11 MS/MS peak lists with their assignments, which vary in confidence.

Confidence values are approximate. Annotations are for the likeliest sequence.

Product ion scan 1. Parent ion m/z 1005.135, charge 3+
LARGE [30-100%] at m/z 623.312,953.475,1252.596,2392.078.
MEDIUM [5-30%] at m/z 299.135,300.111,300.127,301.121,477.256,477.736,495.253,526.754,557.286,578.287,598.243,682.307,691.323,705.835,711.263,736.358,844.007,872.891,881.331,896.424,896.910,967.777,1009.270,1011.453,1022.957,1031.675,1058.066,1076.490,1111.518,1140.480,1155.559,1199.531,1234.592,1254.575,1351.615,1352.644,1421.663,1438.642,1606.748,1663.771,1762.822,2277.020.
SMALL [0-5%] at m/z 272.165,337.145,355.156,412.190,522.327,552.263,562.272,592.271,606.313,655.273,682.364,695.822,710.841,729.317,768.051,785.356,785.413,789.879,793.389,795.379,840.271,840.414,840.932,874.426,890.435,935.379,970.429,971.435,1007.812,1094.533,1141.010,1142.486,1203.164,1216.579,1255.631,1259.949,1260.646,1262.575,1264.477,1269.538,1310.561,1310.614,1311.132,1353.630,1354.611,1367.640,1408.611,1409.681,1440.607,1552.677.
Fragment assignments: 953.475 y10, 1252.596 y13, 691.323 y14 2+, 1438.642 y15, 1606.748 y17, 1663.771 y18, 896.424 y19 2+, 495.253 b6, 623.312 b8, 736.358 b9, 793.389 b10, 890.435 b11, 1234.592 y13-H2O, 682.307 y14-H2O 2+, 1421.663 y31-NH3 2+, 299.135 P(ox)GQ internal, 598.243 P(ox)GEP(ox)GQ internal
Potential peptides:
  GPP(ox)GAVGAP(ox)GPQGFQGPAGEP(ox)GEP(ox)GQTGPAGPR [outside chance]

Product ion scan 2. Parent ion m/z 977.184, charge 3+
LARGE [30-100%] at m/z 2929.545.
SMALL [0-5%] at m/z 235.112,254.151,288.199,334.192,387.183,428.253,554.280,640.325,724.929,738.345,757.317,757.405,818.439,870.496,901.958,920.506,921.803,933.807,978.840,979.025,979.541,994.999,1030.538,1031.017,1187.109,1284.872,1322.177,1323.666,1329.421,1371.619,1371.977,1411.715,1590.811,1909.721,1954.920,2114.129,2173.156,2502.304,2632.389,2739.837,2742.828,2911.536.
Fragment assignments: 288.199 y2, 994.999 y18 2+, 1030.538 y19 2+, 2173.156 y20, 1187.109 y22 2+, 2502.304 y23, 428.253 b4, 757.405 b7, 870.496 b8, 640.325 b6-H2O, 2929.545 p
Potential peptides:
  LGKEETVLATVQALQTASHLSQQADLR + a sodium ion in place of a proton (+21.982 Da) (site open) [uncertain]

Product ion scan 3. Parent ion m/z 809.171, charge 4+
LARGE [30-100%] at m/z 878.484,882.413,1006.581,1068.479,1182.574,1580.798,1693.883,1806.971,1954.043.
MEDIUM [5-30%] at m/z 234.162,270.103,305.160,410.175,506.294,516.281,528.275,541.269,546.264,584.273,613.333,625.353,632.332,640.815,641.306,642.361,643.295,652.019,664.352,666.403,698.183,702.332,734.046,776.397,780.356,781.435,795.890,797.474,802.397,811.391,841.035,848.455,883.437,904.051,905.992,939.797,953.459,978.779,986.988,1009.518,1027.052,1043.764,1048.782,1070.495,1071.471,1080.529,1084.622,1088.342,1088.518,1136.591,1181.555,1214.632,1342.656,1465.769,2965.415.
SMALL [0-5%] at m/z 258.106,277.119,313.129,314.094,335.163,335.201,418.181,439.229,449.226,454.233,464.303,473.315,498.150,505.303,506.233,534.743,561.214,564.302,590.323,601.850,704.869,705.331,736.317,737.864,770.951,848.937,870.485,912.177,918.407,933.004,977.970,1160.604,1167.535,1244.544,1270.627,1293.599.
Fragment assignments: 666.403 y6, 781.435 y7, 878.484 y8, 1006.581 y9, 1465.769 y14, 1580.798 y15, 1693.883 y16, 1806.971 y17, 1954.043 y18, 652.019 y18 3+, 1027.052 y19 2+, 811.391 b8, 882.413 b9, 953.459 b10, 1068.479 b11, 1181.555 b12, 258.106 DAA internal, 473.315 IVFL internal
Potential peptides:
  PPSVVESDAADIVFLIDSSDAVKPDGIAHIR [probable]

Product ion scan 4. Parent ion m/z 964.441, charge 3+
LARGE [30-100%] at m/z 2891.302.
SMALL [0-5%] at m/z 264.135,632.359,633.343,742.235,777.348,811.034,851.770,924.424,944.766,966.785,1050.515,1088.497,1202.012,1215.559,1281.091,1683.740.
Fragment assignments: none
Potential peptides: not identified

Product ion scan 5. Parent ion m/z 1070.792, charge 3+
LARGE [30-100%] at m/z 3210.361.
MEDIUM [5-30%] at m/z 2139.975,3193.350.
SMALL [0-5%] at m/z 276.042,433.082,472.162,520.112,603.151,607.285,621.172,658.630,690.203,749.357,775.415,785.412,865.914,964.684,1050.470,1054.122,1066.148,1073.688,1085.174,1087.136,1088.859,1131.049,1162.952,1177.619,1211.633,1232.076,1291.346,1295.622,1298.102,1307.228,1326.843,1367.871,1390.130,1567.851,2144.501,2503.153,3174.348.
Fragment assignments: 749.357 y6, 1567.851 y13, 2503.153 y21, 1295.622 y22 2+, 433.082 b3, 520.112 b4, 621.172 b5, 775.415 y13-H2O 2+, 603.151 b5-H2O, 276.042 a2
Potential peptides:
  C(pyrocam)C(cam)ESTSEDC(cam)MASELPEHTIKIC(cam)QNLSK [uncertain]

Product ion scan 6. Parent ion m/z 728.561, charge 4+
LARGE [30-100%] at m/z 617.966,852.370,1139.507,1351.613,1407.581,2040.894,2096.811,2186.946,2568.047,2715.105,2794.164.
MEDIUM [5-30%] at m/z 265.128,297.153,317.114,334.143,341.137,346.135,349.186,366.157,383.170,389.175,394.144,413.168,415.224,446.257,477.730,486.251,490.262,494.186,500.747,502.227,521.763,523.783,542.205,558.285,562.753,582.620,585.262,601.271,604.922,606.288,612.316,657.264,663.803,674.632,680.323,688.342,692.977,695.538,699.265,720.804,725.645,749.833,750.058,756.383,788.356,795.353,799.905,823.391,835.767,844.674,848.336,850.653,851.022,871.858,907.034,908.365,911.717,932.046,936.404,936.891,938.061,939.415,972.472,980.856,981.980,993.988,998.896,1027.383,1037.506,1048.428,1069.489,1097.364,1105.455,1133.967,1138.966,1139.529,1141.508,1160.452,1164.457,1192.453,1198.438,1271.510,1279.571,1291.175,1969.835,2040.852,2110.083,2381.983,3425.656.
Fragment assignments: none
Potential peptides: not identified

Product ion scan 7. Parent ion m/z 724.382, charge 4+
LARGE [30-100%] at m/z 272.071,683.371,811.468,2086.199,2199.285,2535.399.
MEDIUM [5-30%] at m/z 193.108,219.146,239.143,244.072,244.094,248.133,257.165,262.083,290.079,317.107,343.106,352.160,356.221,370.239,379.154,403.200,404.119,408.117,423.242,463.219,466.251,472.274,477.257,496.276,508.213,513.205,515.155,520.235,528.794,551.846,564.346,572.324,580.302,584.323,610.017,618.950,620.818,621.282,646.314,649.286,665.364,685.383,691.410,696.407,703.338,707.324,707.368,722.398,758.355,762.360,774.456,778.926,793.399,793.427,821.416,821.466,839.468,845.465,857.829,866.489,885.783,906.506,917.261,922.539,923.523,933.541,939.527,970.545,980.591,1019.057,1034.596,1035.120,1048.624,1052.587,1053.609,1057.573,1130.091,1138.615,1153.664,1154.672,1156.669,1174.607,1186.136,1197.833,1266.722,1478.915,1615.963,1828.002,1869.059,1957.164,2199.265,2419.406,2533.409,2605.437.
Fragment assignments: 472.274 y4, 683.371 y6, 811.468 y7, 939.527 y8, 1153.664 y10, 1266.722 y11, 1478.915 y13, 1615.963 y14, 922.539 y16 2+, 1957.164 y17, 2086.199 y18, 2199.265 y19, 2419.406 y21, 845.465 y22 3+, 2605.437 y23, 290.079 b2, 758.355 b13 2+, 665.364 y6-H2O, 1034.596 y9-H2O, 970.545 y17-NH3 2+, 272.071 b2-H2O, 343.106 b3-H2O, 515.155 b5-H2O, 262.083 a2, 244.094 AN(deam)G internal, 356.221 LEL internal, 463.219 GYLE internal
Potential peptides:
  EC(cam)AN(deam)GYLELLDHVLLTLQKPNPDLK [probable]
  EC(cam)ANGYLELLDHVLLTLQKPNPDLK as its M+1 isotope [outside chance]
Either deamidation, or the instrument picked a heavier isotope.

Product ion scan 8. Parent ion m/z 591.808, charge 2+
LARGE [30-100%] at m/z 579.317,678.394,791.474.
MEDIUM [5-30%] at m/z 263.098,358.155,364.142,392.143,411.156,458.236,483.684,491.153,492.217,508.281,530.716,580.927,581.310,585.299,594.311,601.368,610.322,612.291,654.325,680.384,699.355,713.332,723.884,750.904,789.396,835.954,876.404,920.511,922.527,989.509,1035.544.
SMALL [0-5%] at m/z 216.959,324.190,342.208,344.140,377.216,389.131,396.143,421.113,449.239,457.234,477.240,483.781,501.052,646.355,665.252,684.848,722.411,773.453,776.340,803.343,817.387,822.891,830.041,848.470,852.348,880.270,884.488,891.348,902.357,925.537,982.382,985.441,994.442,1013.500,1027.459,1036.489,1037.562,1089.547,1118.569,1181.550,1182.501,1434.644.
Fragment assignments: 508.281 y4, 579.317 y5, 678.394 y6, 791.474 y7, 920.511 y8, 1035.544 y9, 263.098 b2, 392.143 b3, 364.142 a3
Potential peptides:
  FDEIVALGYR [secure]

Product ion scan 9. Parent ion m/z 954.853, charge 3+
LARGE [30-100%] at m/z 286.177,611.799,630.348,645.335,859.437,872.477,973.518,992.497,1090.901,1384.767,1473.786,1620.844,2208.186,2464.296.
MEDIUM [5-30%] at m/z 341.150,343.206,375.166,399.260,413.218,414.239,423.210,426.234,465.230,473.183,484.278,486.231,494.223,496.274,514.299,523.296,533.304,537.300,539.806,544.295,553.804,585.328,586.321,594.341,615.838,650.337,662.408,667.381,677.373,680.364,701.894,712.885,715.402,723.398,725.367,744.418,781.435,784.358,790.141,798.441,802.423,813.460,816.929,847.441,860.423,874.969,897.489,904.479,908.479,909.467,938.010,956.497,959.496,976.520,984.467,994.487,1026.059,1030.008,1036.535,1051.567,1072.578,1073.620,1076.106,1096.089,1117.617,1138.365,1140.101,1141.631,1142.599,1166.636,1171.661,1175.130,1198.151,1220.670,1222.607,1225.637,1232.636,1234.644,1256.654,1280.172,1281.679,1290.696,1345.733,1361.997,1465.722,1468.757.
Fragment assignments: 533.304 y4, 630.348 y5, 872.477 y7, 973.518 y8, 1072.578 y9, 1171.661 y10, 586.321 y10 2+, 1026.059 y19 2+, 1175.130 y23 2+, 2464.296 y24, 1232.636 y24 2+, 1345.733 y26 2+, 897.489 y26 3+, 286.177 b3, 399.260 b4, 585.328 b6, 1620.844 b17, 956.497 y8-NH3, 938.010 y17-H2O 2+, 1166.636 y23-NH3 2+, 1280.172 y25-H2O 2+, 496.274 b5-H2O, 1220.670 b25-H2O 2+
Potential peptides:
  TALLDAAGVASLLTTAEAVVTEIPKEEK plus a sodium ion in place of a proton (+21.982 Da), site not determined [uncertain]

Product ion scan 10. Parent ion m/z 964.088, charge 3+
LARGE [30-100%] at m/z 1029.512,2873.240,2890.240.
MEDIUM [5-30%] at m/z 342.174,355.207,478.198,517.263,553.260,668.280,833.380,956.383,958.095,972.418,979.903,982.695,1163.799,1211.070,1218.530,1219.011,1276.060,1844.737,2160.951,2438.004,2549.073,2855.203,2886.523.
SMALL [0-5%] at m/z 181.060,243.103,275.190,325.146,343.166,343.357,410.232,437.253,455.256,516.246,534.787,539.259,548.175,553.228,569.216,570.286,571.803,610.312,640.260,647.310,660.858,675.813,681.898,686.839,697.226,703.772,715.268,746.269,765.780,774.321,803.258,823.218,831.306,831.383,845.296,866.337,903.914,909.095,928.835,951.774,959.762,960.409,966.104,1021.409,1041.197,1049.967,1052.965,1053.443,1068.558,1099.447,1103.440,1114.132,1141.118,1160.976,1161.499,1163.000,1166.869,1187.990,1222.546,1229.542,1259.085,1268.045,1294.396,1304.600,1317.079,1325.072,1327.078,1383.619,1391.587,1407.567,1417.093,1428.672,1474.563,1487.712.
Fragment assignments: 355.207 y3, 647.310 y5, 833.380 y6, 1029.512 y8, 571.803 y9 2+, 1428.672 y12, 2160.951 y20, 1160.976 y21 2+, 2549.073 y23, 243.103 b2, 342.174 b3, 455.256 b4, 570.286 b5, 972.418 b9, 325.146 b3-NH3, 437.253 b4-H2O, 553.260 b5-NH3, 1099.447 b11-NH3, 1844.737 b18-NH3, 958.095 p-H2O 3+, 2890.240 p
Potential peptides:
  QNVIDC(cam)GNAGSC(cam)EGGNDLPVWEYAHK [probable]

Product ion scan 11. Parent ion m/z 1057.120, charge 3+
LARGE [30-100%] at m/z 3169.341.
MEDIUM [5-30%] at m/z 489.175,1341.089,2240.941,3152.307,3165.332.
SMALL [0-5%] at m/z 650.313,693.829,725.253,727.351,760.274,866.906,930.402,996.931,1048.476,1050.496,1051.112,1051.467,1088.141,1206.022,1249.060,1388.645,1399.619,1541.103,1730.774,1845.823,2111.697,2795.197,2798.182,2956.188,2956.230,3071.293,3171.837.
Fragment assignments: 650.313 y10 2+, 693.829 y11 2+, 1730.774 y14, 1845.823 y15, 996.931 y16 2+, 1249.060 y21 2+, 1341.089 y23 2+, 2956.230 y25, 489.175 b4, 930.402 b9, 1051.112 p-H2O 3+, 3169.341 p
Potential peptides:
  VNC(cam)DPSSGLSC(cam)FN(deam)SEQSPPLC(cam)HDYELR [favoured]
  VNC(cam)DPSSGLSC(cam)FNSEQ(deam)SPPLC(cam)HDYELR [outside chance]
These differ only in where the modification sits.

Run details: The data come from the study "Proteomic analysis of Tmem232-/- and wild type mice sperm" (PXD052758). The sample analysed here came from Mus musculus. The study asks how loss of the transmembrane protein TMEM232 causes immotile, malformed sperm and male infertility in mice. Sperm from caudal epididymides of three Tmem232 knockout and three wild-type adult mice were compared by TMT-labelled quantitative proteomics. enzyme=trypsin. Run on timsTOF Pro. Peaks come from MaxQuant's processed lists, in which most multiply charged fragments are given as 1+.